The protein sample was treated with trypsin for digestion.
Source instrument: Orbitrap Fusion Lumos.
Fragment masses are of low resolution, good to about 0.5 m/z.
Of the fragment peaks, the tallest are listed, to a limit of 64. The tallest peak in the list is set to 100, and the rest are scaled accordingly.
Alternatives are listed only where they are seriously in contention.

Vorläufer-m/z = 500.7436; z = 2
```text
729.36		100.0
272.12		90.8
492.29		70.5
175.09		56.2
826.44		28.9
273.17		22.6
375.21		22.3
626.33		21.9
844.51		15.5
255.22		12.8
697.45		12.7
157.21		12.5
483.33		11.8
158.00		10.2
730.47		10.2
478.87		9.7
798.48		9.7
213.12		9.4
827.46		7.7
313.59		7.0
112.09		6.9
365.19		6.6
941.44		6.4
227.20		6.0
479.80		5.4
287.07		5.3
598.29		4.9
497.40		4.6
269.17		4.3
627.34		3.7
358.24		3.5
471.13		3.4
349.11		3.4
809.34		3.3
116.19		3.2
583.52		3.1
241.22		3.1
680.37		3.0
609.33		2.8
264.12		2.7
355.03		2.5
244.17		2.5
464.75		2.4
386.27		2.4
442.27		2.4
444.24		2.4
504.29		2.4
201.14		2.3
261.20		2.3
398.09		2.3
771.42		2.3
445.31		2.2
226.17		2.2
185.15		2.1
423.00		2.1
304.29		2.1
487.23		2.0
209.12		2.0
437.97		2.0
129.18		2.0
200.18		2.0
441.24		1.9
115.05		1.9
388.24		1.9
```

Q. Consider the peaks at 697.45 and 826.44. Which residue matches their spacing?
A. The gap amounts to 128.99; the matching residue is glutamate (E) at residue mass 129.04.

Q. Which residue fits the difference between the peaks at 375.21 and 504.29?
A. Gap: 129.08 | Match: glutamate (E) | Residue mass: 129.04

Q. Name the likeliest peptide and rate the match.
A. RDPQEAER, confident

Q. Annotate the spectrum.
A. a1+ = 129.18; y1-H2O+ = 157.21; y1+ = 175.09; a2+ = 244.17; b2-NH3+ = 255.22; b2+ = 272.12; y2-NH3+ = 287.07; y2+ = 304.29; y3-NH3+ = 358.24; y6++ = 365.19; y3+ = 375.21; y4-NH3+ = 487.23; b4+ = 497.40; y4+ = 504.29; a5+ = 598.29; b5-NH3+ = 609.33; b5+ = 626.33; b5+ 13C = 627.34; b6-NH3+ = 680.37; b6+ = 697.45; y6+ = 729.36; y6+ 13C = 730.47; a7+ = 798.48; b7-NH3+ = 809.34; b7+ = 826.44; y7+ = 844.51